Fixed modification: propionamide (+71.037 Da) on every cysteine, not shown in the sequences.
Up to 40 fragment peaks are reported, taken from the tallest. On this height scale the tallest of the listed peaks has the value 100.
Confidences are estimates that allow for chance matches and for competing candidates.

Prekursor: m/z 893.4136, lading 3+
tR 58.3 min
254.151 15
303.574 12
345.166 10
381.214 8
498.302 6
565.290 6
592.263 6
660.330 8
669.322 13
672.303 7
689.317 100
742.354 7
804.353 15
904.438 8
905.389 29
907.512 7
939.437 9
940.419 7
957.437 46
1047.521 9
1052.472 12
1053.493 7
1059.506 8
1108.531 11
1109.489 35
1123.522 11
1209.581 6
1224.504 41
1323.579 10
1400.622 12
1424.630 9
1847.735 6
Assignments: y(5)+ = 592.263, y(6)+ +P = 689.317, y(6)++ = 345.166, y(7)+ +D = 804.353, y(8)+ +T = 905.389, y(9)+ +F = 1052.472, y(10)+ +G = 1109.489, y(11)+ +D = 1224.504, y(12)+ +V = 1323.579, y(13)+ +T = 1424.630, b(7)+ = 742.354, b(9)+ +SQ = 957.437, y(6)-NH3+ = 672.303, b(9)-H2O+ = 939.437, b(9)-NH3+ = 940.419, b(11)-H2O+ = 1123.522, b(13)-H2O++ = 669.322
Sequence: VGETFHASQPSLTVDGFTDPSNSER (90%)
Error: -2.5 ppm
Cleavages seen: 11 of 24
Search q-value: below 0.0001
Protein: Mothers against decapentaplegic homolog 2 (SMAD2, Q1W668)
Organism: Bos taurus
Observed mass: 2677.219 Da
Residues whose order the peaks leave open: V1-A7, S8-Q9, P10-L12, S21-R25

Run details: The analysed material came from Bos taurus. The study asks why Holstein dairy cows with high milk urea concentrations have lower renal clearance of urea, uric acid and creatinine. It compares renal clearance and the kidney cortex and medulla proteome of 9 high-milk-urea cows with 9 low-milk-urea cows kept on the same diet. The sample: strain: German Holstein; material: kidney cortex and medulla; medium: total mixed ration, 15% crude protein. For digestion, trypsin was used. The mass spectrometer used for acquisition was Q Exactive HF.